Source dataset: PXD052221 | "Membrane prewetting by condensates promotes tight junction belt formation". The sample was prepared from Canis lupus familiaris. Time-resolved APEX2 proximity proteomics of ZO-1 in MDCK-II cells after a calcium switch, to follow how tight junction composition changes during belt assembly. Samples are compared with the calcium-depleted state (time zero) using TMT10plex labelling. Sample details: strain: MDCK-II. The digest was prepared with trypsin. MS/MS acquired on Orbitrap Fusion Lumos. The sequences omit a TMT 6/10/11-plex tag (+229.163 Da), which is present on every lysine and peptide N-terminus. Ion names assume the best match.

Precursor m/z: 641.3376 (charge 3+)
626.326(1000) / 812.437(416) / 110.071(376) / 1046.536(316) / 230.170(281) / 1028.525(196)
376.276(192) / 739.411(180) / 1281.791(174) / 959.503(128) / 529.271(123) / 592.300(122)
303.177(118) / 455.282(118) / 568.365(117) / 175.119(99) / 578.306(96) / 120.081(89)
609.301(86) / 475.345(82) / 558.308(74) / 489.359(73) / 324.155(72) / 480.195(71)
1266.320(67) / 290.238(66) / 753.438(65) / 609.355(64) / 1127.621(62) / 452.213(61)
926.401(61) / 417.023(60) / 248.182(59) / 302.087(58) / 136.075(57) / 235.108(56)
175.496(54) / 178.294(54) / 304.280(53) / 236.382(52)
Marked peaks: 110.07 immonium H; 120.08 immonium F; 175.12 y1; 230.17 intact tag; 235.11 internal FS; 303.18 y2; 324.16 internal PPE; 452.21 internal PPEQ; 455.28 b3; 529.27 y4; 568.37 b4; 592.30 b9 2+; 609.30 y5-NH3; 626.33 y5; 739.41 y6; 812.44 b6; 959.50 b7; 1028.53 b8-H2O; 1046.54 b8
Candidate: GPALEDFSHLPPEQR
Estimated confidence: very high
Close rivals: none
PTMs: only the fixed ones
Elemental formula: C83[13C]4H133N22[15N]O26
Matched intensity: 71%
Backbone bonds with an ion: 10 of 14
Source protein: Formin-binding protein 1-like (FNBP1L, A0A8I3NIE0)
Residues: 389-403
Observed mass: 1920.991 Da
Residues whose order the peaks leave open: G1-A3, E5-D6, P12-E13